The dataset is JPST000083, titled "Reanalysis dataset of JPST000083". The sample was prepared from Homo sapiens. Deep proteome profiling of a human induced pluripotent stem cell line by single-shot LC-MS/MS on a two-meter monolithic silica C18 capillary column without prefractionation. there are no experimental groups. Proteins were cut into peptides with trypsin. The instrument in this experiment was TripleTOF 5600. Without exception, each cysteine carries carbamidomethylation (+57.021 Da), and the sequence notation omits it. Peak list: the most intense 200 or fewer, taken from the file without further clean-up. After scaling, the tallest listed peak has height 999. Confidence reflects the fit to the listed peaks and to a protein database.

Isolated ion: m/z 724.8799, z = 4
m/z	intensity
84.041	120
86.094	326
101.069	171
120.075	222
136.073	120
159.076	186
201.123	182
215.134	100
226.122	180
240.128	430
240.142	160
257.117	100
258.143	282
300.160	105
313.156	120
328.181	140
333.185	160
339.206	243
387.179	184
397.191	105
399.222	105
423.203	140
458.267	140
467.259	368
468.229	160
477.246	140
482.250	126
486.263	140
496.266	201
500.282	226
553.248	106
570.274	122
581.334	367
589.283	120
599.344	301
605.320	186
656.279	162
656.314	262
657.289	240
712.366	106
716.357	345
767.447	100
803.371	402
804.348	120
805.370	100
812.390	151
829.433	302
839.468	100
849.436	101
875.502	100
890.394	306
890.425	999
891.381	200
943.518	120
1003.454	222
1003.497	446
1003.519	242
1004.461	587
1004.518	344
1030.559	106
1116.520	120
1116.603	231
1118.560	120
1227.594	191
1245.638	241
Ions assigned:
- imm. L/I, 86.094
- imm. Y, 136.073
- b2, 159.076
- b3, 258.143
- y3, 333.185
- b4-H2O, 339.206
- int. AVVE, 399.222
- int. PAAVQ, 467.259
- b5, 486.263
- b6-H2O, 581.334
- b6, 599.344
- y5, 656.279
- y7, 890.394
- y8, 1003.454
- y10-NH3, 1227.594
Likeliest peptide: SAVVELPAAVQPQSFQQILSFCYTGR
Conf.: highly likely, 90%
Elemental formula: C130H202N34O39S | Precursor error: +10.9 ppm | Explained intensity: 25% | Bond coverage: 8 of 25 | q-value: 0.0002 | Precursor neutral mass: 2895.490 Da | Order not fixed by the main ion series: S1-A2, V4-E5, P7-I18, S20-F21, C22-Y23, T24-R26